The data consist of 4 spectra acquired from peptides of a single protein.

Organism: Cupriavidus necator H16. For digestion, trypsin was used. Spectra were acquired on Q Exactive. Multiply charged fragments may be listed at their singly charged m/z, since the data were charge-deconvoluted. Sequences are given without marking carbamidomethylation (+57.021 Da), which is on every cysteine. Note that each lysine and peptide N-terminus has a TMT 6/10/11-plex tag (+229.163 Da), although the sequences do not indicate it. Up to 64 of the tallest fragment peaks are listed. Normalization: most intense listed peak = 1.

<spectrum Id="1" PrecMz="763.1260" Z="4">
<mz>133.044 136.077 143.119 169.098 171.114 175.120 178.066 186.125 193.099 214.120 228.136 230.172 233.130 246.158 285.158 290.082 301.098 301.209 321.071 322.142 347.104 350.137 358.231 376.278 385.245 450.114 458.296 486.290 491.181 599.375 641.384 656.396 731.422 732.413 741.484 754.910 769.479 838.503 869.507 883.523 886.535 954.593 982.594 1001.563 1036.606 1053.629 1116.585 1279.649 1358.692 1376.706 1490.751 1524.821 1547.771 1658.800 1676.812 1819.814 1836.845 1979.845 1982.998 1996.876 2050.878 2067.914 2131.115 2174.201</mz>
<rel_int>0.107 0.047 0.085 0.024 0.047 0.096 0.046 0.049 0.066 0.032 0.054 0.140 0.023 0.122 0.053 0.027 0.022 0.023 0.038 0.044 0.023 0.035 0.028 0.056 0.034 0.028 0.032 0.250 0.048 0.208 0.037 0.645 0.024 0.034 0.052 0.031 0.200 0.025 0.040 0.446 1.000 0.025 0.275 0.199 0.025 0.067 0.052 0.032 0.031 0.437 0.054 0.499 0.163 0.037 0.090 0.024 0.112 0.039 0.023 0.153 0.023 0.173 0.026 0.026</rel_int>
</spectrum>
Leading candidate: AGQLGLNVACCEGNPYDDPKGEAR [firm, 99%]
Peaks accounted for: 133.044 (Imm-C(cam)); 136.077 (Imm-Y); 143.119 (internal LG-28); 171.114 (internal LG); 175.120 (y1); 186.125 (internal NV-28); 214.120 (internal NV); 228.136 (internal LN); 230.172 (intact tag); 246.158 (y2); 285.158 (internal GLN); 290.082 (internal CE); 301.209 (b1); 321.071 (internal CC); 347.104 (internal CEG); 358.231 (b2); 450.114 (internal CCE); 458.296 (a3); 486.290 (b3); 491.181 (internal PYDD); 599.375 (b4); 641.384 (internal PKGE); 656.396 (b5); 741.484 (a6); 769.479 (b6); 869.507 (y6-17); 883.523 (b7); 886.535 (y6); 954.593 (a8); 982.594 (b8); 1001.563 (y7); 1036.606 (b9-17); 1053.629 (b9); 1116.585 (y8); 1279.649 (y9); 1358.692 (y10-18); 1376.706 (y10); 1490.751 (y11); 1547.771 (y12); 1658.800 (y13-18); 1676.812 (y13); 1819.814 (y14-17); 1836.845 (y14); 1979.845 (y15-17); 1996.876 (y15); 2050.878 (y16-17); 2067.914 (y16)

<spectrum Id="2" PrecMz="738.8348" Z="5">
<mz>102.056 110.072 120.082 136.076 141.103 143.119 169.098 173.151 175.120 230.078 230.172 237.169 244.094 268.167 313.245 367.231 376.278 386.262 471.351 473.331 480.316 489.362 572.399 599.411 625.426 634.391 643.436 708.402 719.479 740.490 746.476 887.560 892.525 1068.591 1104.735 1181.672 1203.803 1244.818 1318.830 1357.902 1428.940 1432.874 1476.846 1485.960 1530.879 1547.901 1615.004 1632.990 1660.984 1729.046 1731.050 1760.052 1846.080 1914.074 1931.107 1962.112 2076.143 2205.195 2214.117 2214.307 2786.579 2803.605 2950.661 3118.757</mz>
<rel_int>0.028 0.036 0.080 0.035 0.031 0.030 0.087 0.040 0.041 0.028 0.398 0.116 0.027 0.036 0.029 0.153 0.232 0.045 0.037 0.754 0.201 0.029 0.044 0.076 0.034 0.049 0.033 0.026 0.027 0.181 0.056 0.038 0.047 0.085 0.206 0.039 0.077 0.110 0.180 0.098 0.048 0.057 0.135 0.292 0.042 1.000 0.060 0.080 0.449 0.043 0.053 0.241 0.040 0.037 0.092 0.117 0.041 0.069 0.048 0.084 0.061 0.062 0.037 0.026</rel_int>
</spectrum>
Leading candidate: HLPGIKVDNDLVSDNEGALKFPAVPK [firm, 99%]
Peaks accounted for: 102.056 (Imm-E); 110.072 (Imm-H); 120.082 (Imm-F); 141.103 (internal PA-28); 169.098 (internal PA); 230.078 (internal DN); 230.172 (intact tag); 237.169 (y2(2+)); 244.094 (internal NE); 268.167 (internal LPG); 367.231 (b1); 376.278 (y1); 471.351 (internal IK); 473.331 (y2); 480.316 (b2); 572.399 (y3); 599.411 (internal GALK); 625.426 (y4-18); 634.391 (b4); 643.436 (y4); 740.490 (y5); 887.560 (y6); 1104.735 (b6); 1203.803 (b7); 1244.818 (y7); 1318.830 (b8); 1357.902 (y8); 1428.940 (y9); 1432.874 (b9); 1485.960 (y10); 1530.879 (b10-17); 1547.901 (b10); 1615.004 (y11); 1632.990 (a11); 1660.984 (b11); 1729.046 (y12); 1760.052 (b12); 1914.074 (y14-17); 1931.107 (y14); 1962.112 (b14); 2076.143 (b15); 2205.195 (b16); 2786.579 (b20-17); 2803.605 (b20); 2950.661 (b21); 3118.757 (b23)

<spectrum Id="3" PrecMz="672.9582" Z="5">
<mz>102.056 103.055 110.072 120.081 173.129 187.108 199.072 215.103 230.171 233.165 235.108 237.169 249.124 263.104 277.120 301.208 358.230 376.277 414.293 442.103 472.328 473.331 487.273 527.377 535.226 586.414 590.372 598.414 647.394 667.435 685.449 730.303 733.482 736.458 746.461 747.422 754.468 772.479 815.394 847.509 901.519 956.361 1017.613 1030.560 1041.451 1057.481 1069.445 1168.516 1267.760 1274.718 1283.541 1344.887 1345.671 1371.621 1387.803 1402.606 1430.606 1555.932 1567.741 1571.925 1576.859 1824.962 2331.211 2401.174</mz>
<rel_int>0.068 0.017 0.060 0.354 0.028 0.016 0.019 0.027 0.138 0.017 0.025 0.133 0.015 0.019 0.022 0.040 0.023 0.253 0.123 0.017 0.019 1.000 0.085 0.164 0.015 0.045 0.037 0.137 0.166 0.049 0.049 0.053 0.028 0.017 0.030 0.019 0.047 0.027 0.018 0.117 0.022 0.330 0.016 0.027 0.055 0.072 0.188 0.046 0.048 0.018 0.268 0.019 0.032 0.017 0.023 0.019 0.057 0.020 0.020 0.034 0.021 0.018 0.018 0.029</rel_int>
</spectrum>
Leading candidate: ALLASSEEFENVQHHLGDHGITVGDVK [firm, 99%]
Peaks accounted for: 102.056 (Imm-E); 110.072 (Imm-H); 120.081 (Imm-F); 230.171 (intact tag); 301.208 (b1); 376.277 (y1); 414.293 (b2); 527.377 (b3); 590.372 (y3); 598.414 (b4); 647.394 (y4); 667.435 (b5-18); 685.449 (b5); 746.461 (y5); 754.468 (b6-18); 772.479 (b6); 847.509 (y6); 901.519 (b7); 1017.613 (y8); 1030.560 (b8); 1576.859 (y13); 1824.962 (y15-17); 2331.211 (y19); 2401.174 (b20)

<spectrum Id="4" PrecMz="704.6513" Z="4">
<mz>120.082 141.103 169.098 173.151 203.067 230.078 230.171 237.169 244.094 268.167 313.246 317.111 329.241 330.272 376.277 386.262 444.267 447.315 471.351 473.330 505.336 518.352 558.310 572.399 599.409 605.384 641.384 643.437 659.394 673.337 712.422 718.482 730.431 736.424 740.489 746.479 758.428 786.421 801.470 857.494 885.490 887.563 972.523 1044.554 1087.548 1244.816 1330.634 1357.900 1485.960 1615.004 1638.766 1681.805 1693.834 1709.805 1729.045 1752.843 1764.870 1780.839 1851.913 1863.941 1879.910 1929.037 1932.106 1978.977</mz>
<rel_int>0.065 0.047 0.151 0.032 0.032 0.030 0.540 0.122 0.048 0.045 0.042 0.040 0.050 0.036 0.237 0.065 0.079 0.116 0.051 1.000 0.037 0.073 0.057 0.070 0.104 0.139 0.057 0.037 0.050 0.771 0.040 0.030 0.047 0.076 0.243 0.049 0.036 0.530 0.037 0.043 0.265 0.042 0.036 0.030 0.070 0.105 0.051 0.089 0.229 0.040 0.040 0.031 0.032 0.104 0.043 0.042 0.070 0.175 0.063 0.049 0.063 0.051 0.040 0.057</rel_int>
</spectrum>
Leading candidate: VDNDLVSDNEGALKFPAVPK [firm, 99%]
Peaks accounted for: 120.082 (Imm-F); 141.103 (internal PA-28); 169.098 (internal PA); 203.067 (internal SD); 230.078 (internal DN); 230.171 (intact tag); 237.169 (y2(2+)); 244.094 (internal NE); 268.167 (internal PAV); 317.111 (internal SDN); 329.241 (b1); 376.277 (y1); 444.267 (b2); 471.351 (internal LK); 473.330 (y2); 505.336 (internal KF); 558.310 (b3); 572.399 (y3); 599.409 (internal GALK); 643.437 (y4); 673.337 (b4); 740.489 (y5); 758.428 (a5); 786.421 (b5); 857.494 (a6); 885.490 (b6); 887.563 (y6); 972.523 (b7); 1087.548 (b8); 1244.816 (y7); 1330.634 (b10); 1357.900 (y8); 1485.960 (y10); 1615.004 (y11); 1729.045 (y12); 1929.037 (b14)

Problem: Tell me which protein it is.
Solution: Dihydrolipoyl dehydrogenase (odhL, P52992).

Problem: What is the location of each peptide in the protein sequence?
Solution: AGQLGLNVACCEGNPYDDPKGEAR (23-46), ALLASSEEFENVQHHLGDHGITVGDVK (61-87), HLPGIKVDNDLVSDNEGALKFPAVPK (158-183), VDNDLVSDNEGALKFPAVPK (164-183).

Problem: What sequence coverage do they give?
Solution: Of the 474 residues in the protein, the peptides cover 77, or 16%.